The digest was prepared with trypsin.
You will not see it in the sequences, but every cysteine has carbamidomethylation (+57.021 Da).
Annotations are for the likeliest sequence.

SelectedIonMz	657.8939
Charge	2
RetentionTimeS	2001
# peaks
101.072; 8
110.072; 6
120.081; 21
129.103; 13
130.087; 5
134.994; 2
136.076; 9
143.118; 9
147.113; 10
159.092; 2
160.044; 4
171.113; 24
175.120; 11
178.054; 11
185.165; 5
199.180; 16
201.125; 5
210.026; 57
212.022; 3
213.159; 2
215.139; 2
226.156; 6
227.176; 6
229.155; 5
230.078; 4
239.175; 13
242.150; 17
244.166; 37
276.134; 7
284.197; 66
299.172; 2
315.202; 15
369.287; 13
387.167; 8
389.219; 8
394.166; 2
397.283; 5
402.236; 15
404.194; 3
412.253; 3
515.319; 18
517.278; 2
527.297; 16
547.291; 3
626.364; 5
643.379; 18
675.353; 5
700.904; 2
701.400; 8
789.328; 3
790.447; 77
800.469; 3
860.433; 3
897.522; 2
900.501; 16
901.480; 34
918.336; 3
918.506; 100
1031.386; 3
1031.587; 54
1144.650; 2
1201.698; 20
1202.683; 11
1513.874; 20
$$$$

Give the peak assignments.
147.11 (y1 +K), 244.17 (y2 +P), 315.20 (y3 +A), 402.24 (y4 +S), 515.32 (y5 +L), 643.38 (y6 +Q), 790.45 (y7 +F), 918.51 (y8 +Q), 1031.59 (y9 +I), 1201.70 (y11 +GL), 171.11 (b2 +IG), 284.20 (b3 +L), 397.28 (b4 +I), 800.47 (b7 +QFQ), 129.10 (y1-H2O), 130.09 (y1-NH3), 226.16 (y2-H2O), 900.50 (y8-H2O), 901.48 (y8-NH3), 143.12 (a2), 369.29 (a4), 199.18 (internal LI-CO), 201.13 (internal LS), 227.18 (internal LI), 242.15 (internal IQ), 276.13 (internal QF), 389.22 (internal IQF), 404.19 (internal QFQ), 412.25 (internal GLIQ), 517.28 (internal IQFQ), 101.07 (imm. Q), 120.08 (imm. F)

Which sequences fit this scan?
IGLIQFQLSAPK [99%]

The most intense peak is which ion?
mz=918.506; ion=y8; description=the last 8 residues (QFQLSAPK), charge 1+